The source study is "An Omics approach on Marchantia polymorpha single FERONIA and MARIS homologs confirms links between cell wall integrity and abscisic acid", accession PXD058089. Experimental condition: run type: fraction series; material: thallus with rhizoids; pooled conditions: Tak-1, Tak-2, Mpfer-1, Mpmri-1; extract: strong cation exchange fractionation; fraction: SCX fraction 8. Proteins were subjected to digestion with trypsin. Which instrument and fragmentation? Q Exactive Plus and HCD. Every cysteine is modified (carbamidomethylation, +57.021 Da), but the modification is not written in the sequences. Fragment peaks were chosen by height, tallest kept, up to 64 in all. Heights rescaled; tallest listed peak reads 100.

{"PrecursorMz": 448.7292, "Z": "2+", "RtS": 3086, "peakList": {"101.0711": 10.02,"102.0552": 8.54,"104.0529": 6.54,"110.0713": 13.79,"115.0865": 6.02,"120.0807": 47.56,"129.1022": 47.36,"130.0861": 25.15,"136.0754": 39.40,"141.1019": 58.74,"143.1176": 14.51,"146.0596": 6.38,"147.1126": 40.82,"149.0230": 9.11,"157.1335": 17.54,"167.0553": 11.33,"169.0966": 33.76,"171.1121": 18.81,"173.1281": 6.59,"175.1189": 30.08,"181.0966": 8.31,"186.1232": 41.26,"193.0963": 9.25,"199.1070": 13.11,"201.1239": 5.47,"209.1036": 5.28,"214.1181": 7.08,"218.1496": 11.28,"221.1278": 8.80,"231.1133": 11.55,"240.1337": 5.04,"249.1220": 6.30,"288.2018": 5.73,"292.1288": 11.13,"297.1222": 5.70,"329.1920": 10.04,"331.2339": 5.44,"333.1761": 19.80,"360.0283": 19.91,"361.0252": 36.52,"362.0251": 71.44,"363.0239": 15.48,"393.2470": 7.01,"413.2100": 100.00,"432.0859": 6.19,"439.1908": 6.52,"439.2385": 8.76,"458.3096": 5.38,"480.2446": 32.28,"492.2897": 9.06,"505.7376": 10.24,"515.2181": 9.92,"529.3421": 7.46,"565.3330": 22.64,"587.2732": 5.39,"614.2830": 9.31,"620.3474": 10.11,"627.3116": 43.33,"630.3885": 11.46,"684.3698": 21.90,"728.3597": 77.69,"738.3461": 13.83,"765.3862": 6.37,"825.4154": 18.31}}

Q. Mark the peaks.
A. [(147.11, "y1 +K"), (333.18, "y3 +GE"), (480.24, "y4 +F"), (627.31, "y5 +F"), (728.36, "y6 +T"), (825.42, "y7 +P"), (413.21, "y7(2+)"), (169.10, "b2 +AP"), (129.10, "y1-H2O"), (130.09, "y1-NH3"), (141.10, "a2"), (171.11, "int PT-CO"), (181.10, "int PT-H2O"), (199.11, "int PT"), (221.13, "int TF-CO"), (231.11, "int TF-H2O"), (249.12, "int TF"), (102.06, "imm E"), (120.08, "imm F")]

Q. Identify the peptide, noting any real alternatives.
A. APTFFGEK
Match probability: 99%